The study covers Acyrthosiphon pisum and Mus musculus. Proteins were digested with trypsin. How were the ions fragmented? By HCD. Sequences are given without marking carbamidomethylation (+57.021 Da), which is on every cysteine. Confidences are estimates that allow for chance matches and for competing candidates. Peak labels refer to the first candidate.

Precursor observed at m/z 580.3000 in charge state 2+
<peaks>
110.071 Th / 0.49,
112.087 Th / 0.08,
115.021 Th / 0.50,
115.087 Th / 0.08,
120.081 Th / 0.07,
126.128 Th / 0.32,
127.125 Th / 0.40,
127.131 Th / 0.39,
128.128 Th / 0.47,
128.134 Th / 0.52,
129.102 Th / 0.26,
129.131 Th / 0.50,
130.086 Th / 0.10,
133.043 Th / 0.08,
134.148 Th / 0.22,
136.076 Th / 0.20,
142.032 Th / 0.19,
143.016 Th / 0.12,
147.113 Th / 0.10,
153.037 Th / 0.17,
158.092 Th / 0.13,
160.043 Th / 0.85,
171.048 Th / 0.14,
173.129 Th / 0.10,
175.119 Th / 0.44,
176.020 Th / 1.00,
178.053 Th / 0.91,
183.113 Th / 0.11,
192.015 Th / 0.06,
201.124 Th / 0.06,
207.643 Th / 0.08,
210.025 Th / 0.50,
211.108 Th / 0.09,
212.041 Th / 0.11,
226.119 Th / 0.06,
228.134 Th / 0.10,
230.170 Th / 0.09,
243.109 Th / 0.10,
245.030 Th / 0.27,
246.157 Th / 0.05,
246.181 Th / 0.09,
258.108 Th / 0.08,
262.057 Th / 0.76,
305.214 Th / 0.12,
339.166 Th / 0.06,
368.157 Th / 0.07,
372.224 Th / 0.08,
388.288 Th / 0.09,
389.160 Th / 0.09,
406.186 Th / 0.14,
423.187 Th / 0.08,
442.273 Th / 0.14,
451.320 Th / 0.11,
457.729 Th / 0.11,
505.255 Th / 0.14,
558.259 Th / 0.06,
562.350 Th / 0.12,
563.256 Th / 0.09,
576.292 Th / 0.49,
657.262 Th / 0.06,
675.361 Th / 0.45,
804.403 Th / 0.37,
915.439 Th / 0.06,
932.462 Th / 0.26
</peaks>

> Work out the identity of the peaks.
112.087 [imm R-NH3]; 133.043 [imm C(cam)]; 158.092 [y1-NH3]; 175.119 [y1]; 211.108 [b2-NH3]; 228.134 [b2]; 246.157 [y2]; 339.166 [b3-NH3]; 389.160 [y3-NH3]; 406.186 [y3]; 457.729 [y8-H2O++]; 505.255 [y4]; 576.292 [y5]; 675.361 [y6]; 804.403 [y7]; 915.439 [y8-NH3]; 932.462 [y8]

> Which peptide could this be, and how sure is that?
1) LNQEVAVCAR (prob. 99%)

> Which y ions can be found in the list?
y1, y2, y3, y4, y5, y6, y7 and y8.